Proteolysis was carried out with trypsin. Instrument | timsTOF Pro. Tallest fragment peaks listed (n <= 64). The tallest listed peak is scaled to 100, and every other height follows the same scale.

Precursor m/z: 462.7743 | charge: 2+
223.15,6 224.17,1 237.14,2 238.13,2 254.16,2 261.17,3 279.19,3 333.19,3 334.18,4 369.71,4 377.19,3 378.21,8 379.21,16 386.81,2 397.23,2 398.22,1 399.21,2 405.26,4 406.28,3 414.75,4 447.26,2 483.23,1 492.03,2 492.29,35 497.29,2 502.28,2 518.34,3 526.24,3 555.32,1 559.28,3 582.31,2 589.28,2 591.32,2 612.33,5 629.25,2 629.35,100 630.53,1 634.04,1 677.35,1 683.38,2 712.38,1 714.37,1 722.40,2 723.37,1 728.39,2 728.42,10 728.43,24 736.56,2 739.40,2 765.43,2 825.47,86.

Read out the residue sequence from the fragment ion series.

Precursor m/z = 462.7743, charge = 2+, neutral mass = 923.534 Da.

Here is the y series, read from the C-terminus and starting from water plus a proton (19.018):
y? 379.21: +360.19 = residues not identified by this step
y? 492.29: +113.08 = L/I
y? 629.35: +137.06 = H
y? 728.42: +99.07 = V
y? 825.47: +97.05 = P
From the last y ion up to MH+: 99.07 = V

These steps get as far as VPVHL<360.19>, leaving the gaps open. Leu and Ile weigh the same, so both are written L.

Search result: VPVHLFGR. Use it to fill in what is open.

- FGR: calculated 360.191, observed 360.19
The peptide's calculated mass is 923.534 Da.

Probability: 99%
Labelled peaks:
- y4-NH3^2, 238.13
- y3, 379.21
- HLF internal, 398.22
- y4, 492.29
- y5-NH3, 612.33
- y5, 629.35
- y6, 728.42
- y7, 825.47